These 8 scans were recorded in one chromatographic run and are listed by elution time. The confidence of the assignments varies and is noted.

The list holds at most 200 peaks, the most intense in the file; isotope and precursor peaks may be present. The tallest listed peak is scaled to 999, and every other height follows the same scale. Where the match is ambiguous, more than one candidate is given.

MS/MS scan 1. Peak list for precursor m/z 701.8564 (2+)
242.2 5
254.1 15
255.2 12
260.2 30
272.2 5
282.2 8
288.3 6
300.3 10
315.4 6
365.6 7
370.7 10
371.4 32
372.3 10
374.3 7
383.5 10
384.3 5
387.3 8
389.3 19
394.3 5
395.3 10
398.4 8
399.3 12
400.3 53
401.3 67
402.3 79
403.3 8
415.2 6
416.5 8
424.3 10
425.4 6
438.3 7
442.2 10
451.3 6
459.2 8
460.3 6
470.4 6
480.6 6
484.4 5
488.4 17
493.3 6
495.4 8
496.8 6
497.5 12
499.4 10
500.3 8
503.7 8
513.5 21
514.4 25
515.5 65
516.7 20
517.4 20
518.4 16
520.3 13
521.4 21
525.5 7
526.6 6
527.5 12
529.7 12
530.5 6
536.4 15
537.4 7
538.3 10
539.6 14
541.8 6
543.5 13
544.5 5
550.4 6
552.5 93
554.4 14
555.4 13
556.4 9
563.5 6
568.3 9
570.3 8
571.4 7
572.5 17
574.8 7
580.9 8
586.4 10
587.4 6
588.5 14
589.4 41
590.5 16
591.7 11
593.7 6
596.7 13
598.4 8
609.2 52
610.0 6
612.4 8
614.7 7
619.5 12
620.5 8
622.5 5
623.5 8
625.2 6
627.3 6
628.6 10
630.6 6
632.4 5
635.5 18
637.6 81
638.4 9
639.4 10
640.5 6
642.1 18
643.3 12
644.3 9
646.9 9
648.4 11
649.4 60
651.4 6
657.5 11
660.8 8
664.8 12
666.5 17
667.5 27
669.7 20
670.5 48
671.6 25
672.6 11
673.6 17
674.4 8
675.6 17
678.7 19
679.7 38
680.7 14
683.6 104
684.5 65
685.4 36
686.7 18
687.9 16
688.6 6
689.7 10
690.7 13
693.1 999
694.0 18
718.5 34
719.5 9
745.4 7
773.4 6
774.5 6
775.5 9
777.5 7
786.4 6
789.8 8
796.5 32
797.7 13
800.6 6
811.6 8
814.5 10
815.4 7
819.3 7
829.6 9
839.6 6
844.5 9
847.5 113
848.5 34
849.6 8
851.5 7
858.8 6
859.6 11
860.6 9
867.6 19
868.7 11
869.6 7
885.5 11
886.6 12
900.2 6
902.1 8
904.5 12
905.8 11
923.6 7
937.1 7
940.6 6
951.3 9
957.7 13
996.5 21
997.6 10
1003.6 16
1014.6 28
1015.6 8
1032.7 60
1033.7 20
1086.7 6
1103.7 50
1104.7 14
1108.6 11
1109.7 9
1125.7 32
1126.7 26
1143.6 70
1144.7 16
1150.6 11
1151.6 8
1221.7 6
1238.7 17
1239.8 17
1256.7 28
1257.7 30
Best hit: EGIAKE(+57.02)EAEELK (0.70) / EGIAK(+57.02)EEAEELK (0.05) / something else (0.25)
Annotated peaks under the best match: 693.1 -> precursor-H2O^2+, 552.5 -> y9^2+, 637.6 -> y11^2+, 1143.6 -> b10, 1032.7 -> y8, 1103.7 -> y9, 589.4 -> y5, 685.4 -> b6, 718.5 -> y6, 796.5 -> b7-H2O, 1125.7 -> b10-H2O, 260.2 -> y2, 667.5 -> b6-H2O, 996.5 -> b9-H2O, 1033.7 -> y8 M+1, 1144.7 -> b10 M+1, 590.5 -> y5 M+1, 1104.7 -> y9 M+1, 997.6 -> b9-H2O M+1, 719.5 -> y6 M+1

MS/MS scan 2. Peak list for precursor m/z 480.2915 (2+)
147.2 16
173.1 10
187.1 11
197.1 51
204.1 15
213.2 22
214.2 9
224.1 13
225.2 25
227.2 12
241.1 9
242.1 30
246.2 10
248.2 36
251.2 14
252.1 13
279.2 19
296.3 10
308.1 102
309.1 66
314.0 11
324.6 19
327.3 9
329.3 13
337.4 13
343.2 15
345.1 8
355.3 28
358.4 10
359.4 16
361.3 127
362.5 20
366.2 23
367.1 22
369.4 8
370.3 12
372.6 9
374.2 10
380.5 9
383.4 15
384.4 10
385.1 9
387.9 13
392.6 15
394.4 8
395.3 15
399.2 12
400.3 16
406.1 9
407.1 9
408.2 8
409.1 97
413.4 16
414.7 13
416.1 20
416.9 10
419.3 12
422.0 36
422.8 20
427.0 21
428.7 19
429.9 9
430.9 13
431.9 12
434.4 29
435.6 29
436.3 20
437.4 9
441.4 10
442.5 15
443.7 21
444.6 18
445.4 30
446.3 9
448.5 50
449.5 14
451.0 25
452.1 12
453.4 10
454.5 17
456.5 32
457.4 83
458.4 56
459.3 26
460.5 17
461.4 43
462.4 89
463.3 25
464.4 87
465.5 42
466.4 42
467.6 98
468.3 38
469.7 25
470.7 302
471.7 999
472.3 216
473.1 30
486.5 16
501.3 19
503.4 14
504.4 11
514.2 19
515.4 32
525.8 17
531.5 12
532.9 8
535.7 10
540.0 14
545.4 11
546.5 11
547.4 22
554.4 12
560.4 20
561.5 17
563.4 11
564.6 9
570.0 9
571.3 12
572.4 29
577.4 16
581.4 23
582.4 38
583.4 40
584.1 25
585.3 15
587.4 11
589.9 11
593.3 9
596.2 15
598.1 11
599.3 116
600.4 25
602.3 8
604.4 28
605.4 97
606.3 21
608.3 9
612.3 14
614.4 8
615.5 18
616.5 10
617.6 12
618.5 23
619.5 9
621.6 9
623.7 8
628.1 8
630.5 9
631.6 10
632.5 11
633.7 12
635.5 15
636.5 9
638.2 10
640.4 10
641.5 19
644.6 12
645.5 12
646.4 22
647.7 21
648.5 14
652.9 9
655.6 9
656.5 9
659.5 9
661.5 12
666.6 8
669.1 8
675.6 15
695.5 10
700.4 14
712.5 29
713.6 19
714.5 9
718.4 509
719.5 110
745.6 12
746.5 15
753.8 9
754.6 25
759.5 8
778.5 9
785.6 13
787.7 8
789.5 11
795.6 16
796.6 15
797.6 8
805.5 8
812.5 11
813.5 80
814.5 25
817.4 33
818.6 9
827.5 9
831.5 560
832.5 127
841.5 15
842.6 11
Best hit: KLIEDITK (0.99)
Chemical formula: C43H78N10O14
Theoretical neutral mass: 958.5699 Da
Protein's organism: Bacillus subtilis
Annotated peaks: 471.7 -> precursor-H2O^2+, 831.5 -> y7, 718.4 -> y6, 832.5 -> y7 M+1, 361.3 -> y3, 599.3 -> b5, 719.5 -> y6 M+1, 605.4 -> y5, 813.5 -> b7, 582.4 -> b5-NH3, 248.2 -> y2, 242.1 -> b2, 712.5 -> b6, 355.3 -> b3, 600.4 -> b5 M+1, 225.2 -> b2-NH3, 581.4 -> b5-H2O, 606.3 -> y5 M+1

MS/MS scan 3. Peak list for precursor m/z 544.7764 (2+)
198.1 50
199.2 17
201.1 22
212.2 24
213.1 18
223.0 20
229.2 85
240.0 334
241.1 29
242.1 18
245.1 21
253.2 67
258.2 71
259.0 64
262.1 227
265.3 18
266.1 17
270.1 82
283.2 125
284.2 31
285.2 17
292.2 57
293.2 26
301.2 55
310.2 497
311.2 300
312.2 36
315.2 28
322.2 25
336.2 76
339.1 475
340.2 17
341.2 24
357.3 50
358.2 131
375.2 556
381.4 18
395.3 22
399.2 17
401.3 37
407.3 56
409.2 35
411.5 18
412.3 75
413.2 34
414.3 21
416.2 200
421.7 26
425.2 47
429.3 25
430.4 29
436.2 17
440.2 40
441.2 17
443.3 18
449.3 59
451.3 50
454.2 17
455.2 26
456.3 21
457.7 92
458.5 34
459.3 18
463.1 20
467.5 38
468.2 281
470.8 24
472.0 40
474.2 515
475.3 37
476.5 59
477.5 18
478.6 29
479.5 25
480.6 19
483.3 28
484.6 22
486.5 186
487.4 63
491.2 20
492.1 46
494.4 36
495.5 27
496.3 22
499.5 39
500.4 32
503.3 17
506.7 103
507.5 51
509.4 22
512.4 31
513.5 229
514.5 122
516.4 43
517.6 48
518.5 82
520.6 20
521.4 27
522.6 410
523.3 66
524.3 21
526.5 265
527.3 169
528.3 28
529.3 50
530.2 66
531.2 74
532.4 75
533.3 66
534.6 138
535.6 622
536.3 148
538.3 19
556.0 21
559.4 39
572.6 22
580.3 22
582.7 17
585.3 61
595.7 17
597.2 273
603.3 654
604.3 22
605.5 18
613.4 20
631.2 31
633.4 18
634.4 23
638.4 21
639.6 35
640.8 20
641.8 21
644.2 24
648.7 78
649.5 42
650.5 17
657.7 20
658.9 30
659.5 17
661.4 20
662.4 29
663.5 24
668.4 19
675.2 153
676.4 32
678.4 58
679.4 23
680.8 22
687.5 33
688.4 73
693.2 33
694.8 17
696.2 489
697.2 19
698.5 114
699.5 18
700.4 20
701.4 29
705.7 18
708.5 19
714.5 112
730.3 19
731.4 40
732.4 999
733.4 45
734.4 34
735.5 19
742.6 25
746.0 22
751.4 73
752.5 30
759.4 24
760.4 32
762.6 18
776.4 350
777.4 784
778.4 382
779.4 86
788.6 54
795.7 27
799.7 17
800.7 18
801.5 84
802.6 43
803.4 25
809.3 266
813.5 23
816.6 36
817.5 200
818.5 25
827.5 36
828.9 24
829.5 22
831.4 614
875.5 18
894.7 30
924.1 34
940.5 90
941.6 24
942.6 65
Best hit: EQVQ(+0.98)EVLDK (0.99)
Chemical formula: C46H77N11O19
Theoretical neutral mass: 1087.5397 Da
Annotated peaks: 732.4 -> y6, 603.3 -> y5, 535.6 -> precursor-H2O^2+, 831.4 -> y7, 375.2 -> y3, 474.2 -> y4, 339.1 -> b3-H2O, 240.0 -> b2-H2O, 468.2 -> b4-H2O, 597.2 -> b5-H2O, 809.3 -> b7-H2O, 262.1 -> y2, 416.2 -> y7^2+, 358.2 -> y3-NH3, 258.2 -> b2, 585.3 -> y5-H2O, 733.4 -> y6 M+1, 475.3 -> y4 M+1, 827.5 -> b7, 604.3 -> y5 M+1

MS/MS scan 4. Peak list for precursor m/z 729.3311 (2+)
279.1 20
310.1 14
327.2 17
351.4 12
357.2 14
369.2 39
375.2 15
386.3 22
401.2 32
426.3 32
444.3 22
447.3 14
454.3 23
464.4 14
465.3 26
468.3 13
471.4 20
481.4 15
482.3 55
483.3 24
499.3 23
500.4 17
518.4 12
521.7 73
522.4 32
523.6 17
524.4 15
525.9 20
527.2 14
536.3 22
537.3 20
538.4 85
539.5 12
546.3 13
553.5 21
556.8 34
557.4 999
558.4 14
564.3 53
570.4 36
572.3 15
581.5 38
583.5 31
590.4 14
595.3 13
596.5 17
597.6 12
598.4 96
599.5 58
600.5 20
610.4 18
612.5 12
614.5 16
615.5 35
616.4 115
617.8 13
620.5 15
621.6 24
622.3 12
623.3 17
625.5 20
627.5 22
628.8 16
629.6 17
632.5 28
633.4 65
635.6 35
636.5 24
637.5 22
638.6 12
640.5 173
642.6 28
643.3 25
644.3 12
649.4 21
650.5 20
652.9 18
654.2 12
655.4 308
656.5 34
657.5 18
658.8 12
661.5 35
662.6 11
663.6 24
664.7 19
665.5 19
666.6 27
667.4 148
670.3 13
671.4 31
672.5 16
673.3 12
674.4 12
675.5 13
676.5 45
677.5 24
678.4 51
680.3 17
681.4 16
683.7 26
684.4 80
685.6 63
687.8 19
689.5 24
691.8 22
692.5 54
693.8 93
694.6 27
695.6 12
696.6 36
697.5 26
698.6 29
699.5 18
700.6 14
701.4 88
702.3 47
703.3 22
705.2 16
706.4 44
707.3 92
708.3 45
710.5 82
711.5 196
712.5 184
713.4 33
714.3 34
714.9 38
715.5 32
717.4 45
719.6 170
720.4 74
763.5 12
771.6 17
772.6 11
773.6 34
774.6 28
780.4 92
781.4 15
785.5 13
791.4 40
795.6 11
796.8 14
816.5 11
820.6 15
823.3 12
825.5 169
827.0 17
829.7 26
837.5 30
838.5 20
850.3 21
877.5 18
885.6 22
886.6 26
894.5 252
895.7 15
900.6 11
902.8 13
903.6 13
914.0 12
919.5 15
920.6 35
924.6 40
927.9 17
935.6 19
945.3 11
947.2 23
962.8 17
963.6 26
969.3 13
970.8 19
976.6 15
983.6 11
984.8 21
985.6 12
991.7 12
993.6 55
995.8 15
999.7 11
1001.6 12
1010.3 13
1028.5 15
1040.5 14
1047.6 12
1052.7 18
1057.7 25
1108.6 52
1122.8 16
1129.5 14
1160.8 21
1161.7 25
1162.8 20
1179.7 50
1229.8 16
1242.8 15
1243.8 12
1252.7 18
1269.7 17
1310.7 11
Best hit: no peptide assigned

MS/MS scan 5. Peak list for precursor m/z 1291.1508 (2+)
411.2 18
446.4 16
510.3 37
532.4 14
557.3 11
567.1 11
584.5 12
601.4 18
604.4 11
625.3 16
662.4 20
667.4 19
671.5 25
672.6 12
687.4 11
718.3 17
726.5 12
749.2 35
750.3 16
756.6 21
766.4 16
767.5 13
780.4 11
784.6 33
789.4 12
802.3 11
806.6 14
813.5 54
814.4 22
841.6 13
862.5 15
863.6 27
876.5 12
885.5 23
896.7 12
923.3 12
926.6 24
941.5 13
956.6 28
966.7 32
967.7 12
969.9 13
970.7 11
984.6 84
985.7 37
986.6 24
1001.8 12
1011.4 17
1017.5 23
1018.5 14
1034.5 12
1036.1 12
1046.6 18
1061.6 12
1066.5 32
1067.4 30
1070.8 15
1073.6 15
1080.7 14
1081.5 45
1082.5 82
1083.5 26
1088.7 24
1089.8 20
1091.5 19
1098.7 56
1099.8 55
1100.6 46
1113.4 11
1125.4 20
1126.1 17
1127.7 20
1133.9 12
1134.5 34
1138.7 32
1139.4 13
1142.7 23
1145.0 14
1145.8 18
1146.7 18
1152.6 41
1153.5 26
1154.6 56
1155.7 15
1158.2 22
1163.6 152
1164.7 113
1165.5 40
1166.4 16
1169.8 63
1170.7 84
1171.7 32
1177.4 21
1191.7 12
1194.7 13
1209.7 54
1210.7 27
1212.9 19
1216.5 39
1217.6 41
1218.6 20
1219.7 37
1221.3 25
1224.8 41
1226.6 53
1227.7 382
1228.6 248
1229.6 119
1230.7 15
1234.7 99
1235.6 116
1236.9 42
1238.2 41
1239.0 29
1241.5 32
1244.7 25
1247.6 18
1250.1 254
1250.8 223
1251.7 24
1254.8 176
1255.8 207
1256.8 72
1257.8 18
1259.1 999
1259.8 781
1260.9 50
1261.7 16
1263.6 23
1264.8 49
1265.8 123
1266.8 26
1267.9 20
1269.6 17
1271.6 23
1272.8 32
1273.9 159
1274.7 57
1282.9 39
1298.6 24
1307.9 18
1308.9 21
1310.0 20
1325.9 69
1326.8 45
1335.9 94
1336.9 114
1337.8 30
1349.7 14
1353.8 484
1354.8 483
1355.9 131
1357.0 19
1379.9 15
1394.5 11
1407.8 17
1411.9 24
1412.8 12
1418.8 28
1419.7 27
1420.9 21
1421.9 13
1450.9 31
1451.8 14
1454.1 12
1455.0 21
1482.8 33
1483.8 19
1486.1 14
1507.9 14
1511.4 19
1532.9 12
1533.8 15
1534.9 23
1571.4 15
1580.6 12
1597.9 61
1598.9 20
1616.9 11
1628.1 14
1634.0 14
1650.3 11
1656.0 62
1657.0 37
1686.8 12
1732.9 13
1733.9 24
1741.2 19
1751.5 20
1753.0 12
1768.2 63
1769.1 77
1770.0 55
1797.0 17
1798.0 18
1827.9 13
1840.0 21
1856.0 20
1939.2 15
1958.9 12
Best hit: ELASRNITVN(+0.98)AIAPGFISTDM(+15.99)TDK (0.85) / something else (0.15)
Chemical formula: C110H181N29O40S
Theoretical neutral mass: 2580.2741 Da
Protein's organism: Bacillus subtilis
Annotated peaks: 1227.7 -> y11, 1228.6 -> y11 M+1, 1255.8 -> a12, 1265.8 -> b12-H2O, 1336.9 -> b13-H2O, 984.6 -> b9, 1170.7 -> b11, 1769.1 -> b17, 1656.0 -> b16, 1597.9 -> y15, 1770.0 -> b17 M+1, 813.5 -> y7, 1152.6 -> b11-H2O, 985.7 -> b9 M+1, 510.3 -> y4, 1657.0 -> b16 M+1, 784.6 -> b7, 1482.8 -> y14, 1171.7 -> b11 M+1, 966.7 -> b9-H2O, 956.6 -> a9, 1153.5 -> b11-H2O M+1, 671.5 -> b6, 926.6 -> y8, 1298.6 -> y12, 885.5 -> b8, 1142.7 -> a11, 814.4 -> y7 M+1, 756.6 -> a7, 1598.9 -> y15 M+1, 1856.0 -> b18, 1483.8 -> y14 M+1, 967.7 -> b9-H2O M+1, 672.6 -> b6 M+1

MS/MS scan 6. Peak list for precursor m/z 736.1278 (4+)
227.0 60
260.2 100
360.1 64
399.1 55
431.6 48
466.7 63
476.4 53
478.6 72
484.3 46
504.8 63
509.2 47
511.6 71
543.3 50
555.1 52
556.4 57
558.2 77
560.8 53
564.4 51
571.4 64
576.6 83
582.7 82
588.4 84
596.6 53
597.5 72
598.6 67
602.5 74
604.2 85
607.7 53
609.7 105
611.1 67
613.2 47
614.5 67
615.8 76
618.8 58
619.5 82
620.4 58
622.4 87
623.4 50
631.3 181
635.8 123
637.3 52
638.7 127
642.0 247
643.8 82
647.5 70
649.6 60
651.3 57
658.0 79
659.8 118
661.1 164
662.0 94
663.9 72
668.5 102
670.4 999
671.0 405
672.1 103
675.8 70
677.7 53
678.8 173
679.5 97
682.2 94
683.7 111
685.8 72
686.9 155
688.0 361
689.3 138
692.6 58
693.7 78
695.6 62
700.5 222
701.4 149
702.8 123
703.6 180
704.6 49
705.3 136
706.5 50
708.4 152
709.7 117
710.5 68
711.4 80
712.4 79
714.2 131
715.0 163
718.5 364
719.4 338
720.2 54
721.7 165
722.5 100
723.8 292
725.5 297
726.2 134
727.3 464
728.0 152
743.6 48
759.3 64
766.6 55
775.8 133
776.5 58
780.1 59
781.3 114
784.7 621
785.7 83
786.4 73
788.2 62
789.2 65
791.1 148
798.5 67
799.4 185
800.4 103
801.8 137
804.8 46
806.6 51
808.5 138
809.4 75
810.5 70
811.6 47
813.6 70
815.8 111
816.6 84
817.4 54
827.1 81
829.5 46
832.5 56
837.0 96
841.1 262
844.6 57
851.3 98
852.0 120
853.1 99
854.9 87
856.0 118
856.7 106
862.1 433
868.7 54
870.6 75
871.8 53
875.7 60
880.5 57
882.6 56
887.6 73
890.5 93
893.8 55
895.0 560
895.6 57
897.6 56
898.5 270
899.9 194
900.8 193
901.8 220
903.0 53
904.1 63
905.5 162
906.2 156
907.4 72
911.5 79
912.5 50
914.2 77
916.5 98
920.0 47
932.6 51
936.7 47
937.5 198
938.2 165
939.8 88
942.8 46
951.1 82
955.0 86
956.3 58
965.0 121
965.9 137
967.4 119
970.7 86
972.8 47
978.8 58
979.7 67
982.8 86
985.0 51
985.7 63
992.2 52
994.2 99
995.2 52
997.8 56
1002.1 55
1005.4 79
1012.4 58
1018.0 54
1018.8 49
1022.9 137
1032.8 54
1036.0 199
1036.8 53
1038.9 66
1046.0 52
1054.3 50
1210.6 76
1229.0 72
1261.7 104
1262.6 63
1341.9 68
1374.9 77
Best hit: no confident match

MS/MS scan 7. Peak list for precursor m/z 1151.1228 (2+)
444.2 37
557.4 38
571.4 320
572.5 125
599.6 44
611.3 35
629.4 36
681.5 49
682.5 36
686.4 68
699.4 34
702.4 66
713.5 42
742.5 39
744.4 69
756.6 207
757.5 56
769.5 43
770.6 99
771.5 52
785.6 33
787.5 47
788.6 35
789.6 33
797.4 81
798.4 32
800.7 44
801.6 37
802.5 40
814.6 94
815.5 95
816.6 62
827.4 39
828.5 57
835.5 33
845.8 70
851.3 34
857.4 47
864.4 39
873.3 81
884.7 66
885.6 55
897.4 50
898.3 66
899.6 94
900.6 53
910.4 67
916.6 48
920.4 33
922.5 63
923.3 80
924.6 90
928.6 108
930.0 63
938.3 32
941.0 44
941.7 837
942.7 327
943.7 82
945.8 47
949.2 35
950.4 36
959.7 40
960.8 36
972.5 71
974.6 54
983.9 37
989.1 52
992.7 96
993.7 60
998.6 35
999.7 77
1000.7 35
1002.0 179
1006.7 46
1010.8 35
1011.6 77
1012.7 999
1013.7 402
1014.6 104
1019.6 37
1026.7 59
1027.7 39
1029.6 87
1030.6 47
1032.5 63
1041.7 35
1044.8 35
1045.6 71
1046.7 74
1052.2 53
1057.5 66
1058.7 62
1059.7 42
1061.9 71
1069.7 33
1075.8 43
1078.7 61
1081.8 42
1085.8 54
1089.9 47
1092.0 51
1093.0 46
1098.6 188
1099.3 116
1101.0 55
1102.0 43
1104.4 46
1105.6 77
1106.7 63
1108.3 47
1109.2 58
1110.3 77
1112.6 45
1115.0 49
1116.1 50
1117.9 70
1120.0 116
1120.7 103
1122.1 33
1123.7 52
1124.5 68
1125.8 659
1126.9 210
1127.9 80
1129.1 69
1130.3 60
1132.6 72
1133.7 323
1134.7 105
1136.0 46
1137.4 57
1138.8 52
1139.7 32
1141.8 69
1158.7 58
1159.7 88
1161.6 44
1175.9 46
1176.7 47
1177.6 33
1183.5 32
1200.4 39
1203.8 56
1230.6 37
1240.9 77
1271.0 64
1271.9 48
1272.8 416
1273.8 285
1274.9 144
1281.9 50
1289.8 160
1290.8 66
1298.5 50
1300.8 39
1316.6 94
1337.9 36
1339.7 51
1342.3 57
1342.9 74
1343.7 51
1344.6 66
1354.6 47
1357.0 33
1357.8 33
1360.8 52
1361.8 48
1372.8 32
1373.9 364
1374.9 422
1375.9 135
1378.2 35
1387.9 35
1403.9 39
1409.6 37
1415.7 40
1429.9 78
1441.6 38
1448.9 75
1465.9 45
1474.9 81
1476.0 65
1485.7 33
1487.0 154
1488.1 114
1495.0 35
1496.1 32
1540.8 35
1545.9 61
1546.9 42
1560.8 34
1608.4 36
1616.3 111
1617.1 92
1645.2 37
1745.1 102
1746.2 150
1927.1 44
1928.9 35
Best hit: AIDSAVEELTFIAGQK(+57.02)PVVTR (0.75) / something else (0.25)
Annotated peaks: 1012.7 -> y9, 941.7 -> y8, 1125.8 -> y10, 1272.8 -> y11, 1013.7 -> y9 M+1, 1373.9 -> y12, 942.7 -> y8 M+1, 571.4 -> y5, 1273.8 -> y11 M+1, 1126.9 -> y10 M+1, 756.6 -> y6, 1002.0 -> y18^2+, 1289.8 -> b12, 1487.0 -> y13, 572.5 -> y5 M+1, 1488.1 -> y13 M+1, 928.6 -> b9, 1745.1 -> y15, 992.7 -> y18-H2O^2+, 815.5 -> b8, 924.6 -> y8-NH3, 1029.6 -> b10, 797.4 -> b8-H2O, 873.3 -> y15^2+, 1011.6 -> b10-H2O, 686.4 -> b7, 1290.8 -> b12 M+1, 884.7 -> y7, 816.6 -> b8 M+1, 1545.9 -> b15, 1158.7 -> b11-H2O, 757.5 -> y6 M+1, 1360.8 -> b13, 1361.8 -> b13 M+1, 1030.6 -> b10 M+1, 1176.7 -> b11, 1927.1 -> b18, 1546.9 -> b15 M+1, 557.4 -> b6, 1177.6 -> b11 M+1, 798.4 -> b8-H2O M+1

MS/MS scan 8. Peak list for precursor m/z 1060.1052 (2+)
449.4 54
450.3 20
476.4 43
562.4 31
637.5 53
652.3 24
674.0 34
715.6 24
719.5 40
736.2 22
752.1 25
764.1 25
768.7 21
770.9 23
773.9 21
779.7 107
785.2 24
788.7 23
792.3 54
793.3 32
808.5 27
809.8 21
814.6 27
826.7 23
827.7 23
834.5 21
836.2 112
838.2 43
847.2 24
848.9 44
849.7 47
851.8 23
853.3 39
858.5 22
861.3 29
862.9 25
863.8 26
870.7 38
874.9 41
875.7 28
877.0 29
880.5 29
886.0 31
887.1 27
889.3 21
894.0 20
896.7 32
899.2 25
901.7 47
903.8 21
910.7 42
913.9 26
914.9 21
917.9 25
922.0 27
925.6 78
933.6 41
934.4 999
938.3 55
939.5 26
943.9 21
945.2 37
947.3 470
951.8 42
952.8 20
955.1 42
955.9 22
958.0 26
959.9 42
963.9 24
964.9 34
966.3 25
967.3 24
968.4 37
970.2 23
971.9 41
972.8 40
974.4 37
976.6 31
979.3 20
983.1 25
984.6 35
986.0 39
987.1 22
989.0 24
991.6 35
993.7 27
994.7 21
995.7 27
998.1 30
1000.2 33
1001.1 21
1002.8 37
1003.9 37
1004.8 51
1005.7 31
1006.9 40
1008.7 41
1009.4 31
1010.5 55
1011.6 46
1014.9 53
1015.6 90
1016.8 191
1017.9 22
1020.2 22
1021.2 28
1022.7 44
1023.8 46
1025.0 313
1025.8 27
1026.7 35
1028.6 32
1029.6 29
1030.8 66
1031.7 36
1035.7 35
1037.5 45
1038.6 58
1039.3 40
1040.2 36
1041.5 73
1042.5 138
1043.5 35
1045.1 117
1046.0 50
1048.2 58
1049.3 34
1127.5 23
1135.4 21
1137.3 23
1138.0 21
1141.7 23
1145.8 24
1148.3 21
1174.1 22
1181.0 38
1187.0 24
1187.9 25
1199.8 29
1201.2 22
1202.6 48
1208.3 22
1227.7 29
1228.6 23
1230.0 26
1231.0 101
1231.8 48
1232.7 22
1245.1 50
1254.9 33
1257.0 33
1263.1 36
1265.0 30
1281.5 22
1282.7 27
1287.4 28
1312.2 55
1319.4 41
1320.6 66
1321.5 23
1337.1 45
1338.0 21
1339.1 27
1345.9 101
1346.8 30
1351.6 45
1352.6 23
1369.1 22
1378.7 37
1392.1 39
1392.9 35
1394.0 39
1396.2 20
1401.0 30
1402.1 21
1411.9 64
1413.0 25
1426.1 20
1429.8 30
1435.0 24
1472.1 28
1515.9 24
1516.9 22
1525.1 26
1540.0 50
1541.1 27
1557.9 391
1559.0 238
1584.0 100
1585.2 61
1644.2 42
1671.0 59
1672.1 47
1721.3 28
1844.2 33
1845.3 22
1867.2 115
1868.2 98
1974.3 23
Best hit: (+26.02)-ILPVLPDDLIERATASLEK (0.75) / something else (0.25)
Annotated peaks: 934.4 -> y17^2+, 1557.9 -> y14, 1559.0 -> y14 M+1, 1867.2 -> y17, 836.2 -> y15^2+, 779.7 -> y14^2+, 1345.9 -> y12, 1231.0 -> y11, 1868.2 -> y17 M+1, 1671.0 -> y15, 449.4 -> b4, 1231.8 -> y11 M+1, 1672.1 -> y15 M+1, 476.4 -> y4, 1644.2 -> b15, 719.5 -> y7, 1844.2 -> b17, 1401.0 -> b12, 1346.8 -> y12 M+1, 875.7 -> y8, 1845.3 -> b17 M+1, 1402.1 -> b12 M+1, 450.3 -> b4 M+1

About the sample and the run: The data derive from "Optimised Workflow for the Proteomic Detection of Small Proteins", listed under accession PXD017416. The biological material was derived from Bacillus subtilis subsp. subtilis str. 168. Conditions of this sample: strain: 168 trp+; material: cells (intracellular proteins); extract: Lys-C digest; method: LTQ Orbitrap Elite, CID. Fragmented by CID. Fragments were measured at unit resolution, so match them within 0.5 m/z.